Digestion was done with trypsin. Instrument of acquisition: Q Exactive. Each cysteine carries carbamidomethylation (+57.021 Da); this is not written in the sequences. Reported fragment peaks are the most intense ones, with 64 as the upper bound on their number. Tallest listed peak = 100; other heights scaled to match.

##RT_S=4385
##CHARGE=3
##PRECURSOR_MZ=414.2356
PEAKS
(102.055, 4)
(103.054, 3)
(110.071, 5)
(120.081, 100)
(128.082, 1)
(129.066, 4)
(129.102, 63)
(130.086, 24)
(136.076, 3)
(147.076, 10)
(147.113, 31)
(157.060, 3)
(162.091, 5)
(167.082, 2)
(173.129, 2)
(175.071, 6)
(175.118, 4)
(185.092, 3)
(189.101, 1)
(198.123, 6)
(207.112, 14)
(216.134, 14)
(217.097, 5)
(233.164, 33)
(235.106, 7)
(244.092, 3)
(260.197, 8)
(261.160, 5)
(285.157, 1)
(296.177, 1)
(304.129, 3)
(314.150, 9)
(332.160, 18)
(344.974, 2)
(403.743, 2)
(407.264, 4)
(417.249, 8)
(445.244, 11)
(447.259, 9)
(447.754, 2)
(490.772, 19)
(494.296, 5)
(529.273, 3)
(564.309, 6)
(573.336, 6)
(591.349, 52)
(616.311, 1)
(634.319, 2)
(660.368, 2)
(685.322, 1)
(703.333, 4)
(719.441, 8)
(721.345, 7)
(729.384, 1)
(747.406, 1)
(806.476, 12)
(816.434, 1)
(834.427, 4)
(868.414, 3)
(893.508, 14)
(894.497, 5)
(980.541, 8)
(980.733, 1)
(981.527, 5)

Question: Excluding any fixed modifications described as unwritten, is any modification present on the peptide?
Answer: No.

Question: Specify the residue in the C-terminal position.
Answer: It is lysine (K).

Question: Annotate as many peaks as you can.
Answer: [(147.113, "y1 +K"), (260.197, "y2 +I"), (407.264, "y3 +F"), (494.296, "y4 +S"), (591.349, "y5 +P"), (296.177, "y5 2+"), (719.441, "y6 +K"), (806.476, "y7 +S"), (403.743, "y7 2+"), (893.508, "y8 +S"), (447.259, "y8 2+"), (980.541, "y9 +S"), (490.772, "y9 2+"), (564.309, "y10 2+ +F"), (261.160, "b2 +IF"), (747.406, "b7"), (834.427, "b8 +S"), (129.102, "y1-H2O"), (130.086, "y1-NH3"), (573.336, "y5-H2O"), (729.384, "b7-H2O"), (816.434, "b8-H2O"), (233.164, "a2"), (147.076, "internal SS-CO"), (157.060, "internal SS-H2O"), (167.082, "internal PS-H2O"), (175.071, "internal SS"), (185.092, "internal PS"), (198.123, "internal SK-H2O"), (207.112, "internal FS-CO"), (216.134, "internal SK"), (217.097, "internal FS-H2O"), (235.106, "internal FS"), (314.150, "internal PSF-H2O"), (332.160, "internal PSF"), (445.244, "internal PSFI"), (120.081, "imm(F)")]

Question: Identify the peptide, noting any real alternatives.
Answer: IFSSSKPSFIK, probability 99%

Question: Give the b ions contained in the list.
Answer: b2, b7 and b8.